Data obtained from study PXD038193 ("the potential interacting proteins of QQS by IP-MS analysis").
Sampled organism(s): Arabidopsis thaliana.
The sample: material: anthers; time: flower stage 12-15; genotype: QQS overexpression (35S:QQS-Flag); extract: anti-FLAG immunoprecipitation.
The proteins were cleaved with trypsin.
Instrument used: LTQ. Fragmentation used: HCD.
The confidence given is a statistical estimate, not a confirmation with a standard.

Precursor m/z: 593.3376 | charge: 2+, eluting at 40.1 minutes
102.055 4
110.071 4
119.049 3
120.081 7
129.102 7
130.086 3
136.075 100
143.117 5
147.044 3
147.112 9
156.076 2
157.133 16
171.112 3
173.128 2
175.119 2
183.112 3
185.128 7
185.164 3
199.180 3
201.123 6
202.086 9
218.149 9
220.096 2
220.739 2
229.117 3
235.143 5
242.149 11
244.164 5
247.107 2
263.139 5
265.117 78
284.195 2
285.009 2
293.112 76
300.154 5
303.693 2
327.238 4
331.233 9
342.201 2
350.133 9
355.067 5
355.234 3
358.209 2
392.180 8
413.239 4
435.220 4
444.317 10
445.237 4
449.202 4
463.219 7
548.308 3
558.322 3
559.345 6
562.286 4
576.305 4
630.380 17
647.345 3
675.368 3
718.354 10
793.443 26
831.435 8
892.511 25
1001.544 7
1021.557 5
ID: ALGLLC(+57.02)ISNPK
Match confidence: 99%
Precursor error: +1.6 ppm
Matched intensity: 17%
Cleavages seen: 9 of 10
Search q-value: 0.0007
Observed mass: 1184.661 Da
Stretches of unproven order: A1-L2
Peak annotations: 147.112 y1, 244.164 y2, 358.209 y3, 445.237 y4, 558.322 y5, 718.354 y6, 831.435 y7, 1001.544 y9, 185.128 b2, 242.149 b3, 355.234 b4, 129.102 y1-H2O, 130.086 y1-NH3, 1021.557 b10-H2O, 157.133 a2, 327.238 a4